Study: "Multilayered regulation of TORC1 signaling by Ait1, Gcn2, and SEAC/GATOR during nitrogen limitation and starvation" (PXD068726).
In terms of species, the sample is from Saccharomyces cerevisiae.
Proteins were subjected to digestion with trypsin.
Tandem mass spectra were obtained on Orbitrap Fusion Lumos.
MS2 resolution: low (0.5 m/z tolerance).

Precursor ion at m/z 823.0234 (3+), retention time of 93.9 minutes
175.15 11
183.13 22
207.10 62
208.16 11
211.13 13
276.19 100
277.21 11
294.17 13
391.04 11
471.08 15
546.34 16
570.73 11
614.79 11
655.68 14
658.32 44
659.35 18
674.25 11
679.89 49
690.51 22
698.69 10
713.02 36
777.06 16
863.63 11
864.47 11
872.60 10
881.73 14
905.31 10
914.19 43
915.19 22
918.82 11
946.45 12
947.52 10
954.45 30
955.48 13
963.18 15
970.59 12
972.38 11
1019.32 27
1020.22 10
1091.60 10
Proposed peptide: S(ph)FPLTQEEEHHGAVS(ph)PAVDTR (confidence 0.50) or SFPLT(ph)QEEEHHGAVS(ph)PAVDTR (confidence 0.50)
Neutral mass: 2466.048 Da
Annotated peaks (best match): y1+ at 175.15, y2+ at 276.19, y3+ at 391.04, y11-H3PO4++ at 546.34, y16+++ or y12-H3PO4++ at 614.79, y6+ at 658.32, y16-H3PO4++ at 872.60, b15++ or b16-H3PO4++ at 905.31, y17++ at 972.38, y11-H3PO4+ at 1091.60